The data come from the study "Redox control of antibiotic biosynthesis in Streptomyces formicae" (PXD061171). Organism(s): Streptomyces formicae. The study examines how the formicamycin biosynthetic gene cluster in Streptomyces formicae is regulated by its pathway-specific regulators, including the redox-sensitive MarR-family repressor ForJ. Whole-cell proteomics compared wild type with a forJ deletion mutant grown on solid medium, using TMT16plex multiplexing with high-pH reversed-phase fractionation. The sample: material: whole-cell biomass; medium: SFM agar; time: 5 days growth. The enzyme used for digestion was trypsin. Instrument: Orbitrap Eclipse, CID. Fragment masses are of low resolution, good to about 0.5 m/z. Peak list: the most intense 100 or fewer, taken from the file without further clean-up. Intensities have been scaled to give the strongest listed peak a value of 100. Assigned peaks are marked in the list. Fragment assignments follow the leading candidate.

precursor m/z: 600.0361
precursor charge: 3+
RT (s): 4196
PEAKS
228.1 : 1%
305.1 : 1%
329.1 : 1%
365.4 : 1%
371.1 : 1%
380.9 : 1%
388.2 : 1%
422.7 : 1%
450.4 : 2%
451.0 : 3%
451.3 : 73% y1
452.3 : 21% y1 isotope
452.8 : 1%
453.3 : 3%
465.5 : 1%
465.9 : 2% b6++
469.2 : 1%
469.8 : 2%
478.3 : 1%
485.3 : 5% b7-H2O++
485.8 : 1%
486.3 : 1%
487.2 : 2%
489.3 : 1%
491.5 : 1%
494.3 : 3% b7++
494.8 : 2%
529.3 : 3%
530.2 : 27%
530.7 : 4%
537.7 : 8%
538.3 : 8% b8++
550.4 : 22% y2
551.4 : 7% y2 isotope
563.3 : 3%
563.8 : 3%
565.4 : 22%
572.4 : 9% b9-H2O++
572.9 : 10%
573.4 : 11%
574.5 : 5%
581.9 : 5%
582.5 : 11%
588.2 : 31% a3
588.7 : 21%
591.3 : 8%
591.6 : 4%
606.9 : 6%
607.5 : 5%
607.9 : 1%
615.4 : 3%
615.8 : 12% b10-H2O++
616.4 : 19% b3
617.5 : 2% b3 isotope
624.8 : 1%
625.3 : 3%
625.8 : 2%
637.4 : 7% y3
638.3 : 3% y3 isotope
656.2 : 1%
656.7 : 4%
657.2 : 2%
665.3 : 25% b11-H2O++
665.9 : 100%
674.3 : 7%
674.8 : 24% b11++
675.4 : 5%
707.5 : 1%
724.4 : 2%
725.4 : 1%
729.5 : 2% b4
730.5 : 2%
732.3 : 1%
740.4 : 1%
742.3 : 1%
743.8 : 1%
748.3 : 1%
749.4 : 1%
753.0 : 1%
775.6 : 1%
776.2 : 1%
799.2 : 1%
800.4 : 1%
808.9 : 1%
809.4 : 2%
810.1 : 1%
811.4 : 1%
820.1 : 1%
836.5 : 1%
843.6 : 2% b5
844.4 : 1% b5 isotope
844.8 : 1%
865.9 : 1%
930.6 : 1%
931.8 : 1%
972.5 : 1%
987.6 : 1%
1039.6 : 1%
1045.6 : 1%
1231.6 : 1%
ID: [TMTpro]-VLVLNSGSSSVK[TMTpro]
Match confidence: 99%
Modified residues: a TMTpro tag on the N-terminus and a TMTpro tag on K12; Formula: C67[13C]14H142N16[15N]4O24; Calculated monoisotopic mass: 1797.0857 Da; Explained intensity: 45%; Backbone bonds with an ion: 9 of 11; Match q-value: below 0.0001; From protein: Acetate kinase (ackA, A0A291QG80); Protein positions: 6-17; Taxon: Streptomyces formicae; Order taken from the database: V1-V3